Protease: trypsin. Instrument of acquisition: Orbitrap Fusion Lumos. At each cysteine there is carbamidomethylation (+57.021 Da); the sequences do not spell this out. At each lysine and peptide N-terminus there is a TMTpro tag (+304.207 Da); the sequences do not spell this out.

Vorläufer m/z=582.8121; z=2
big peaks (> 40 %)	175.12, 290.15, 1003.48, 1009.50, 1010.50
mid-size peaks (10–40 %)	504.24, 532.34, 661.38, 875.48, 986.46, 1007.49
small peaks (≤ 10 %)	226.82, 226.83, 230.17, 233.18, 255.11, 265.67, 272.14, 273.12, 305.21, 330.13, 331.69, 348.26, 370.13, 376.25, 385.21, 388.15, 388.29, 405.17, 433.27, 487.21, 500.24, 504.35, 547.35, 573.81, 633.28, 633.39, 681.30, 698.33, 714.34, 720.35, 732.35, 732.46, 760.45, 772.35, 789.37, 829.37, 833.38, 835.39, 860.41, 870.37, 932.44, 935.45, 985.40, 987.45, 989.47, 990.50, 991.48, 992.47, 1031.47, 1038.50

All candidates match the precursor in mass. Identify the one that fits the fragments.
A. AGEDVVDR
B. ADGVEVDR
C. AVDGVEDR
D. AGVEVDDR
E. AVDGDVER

(D)
b and y ions that find a matching peak: 8 for A, 6 for B, 6 for C, 14 for D and 4 for E.

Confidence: near certain, 99%
Fragment matches:
290.15	y2
175.12	y1
875.48	b6
661.38	b4
532.34	b3
504.24	y4
376.25	b1
990.50	b7
433.27	b2
789.37	y7
273.12	y2-NH3
760.45	b5
305.21	cleaved tag
388.15	y3-NH3
504.35	a3
405.17	y3
633.39	a4
348.26	a1
573.81	parent-H2O++
487.21	y4-NH3
633.28	y5
732.35	y6
272.14	y2-H2O
714.34	y6-H2O
772.35	y7-NH3
732.46	a5
385.21	internal GVEV
330.13	internal VDD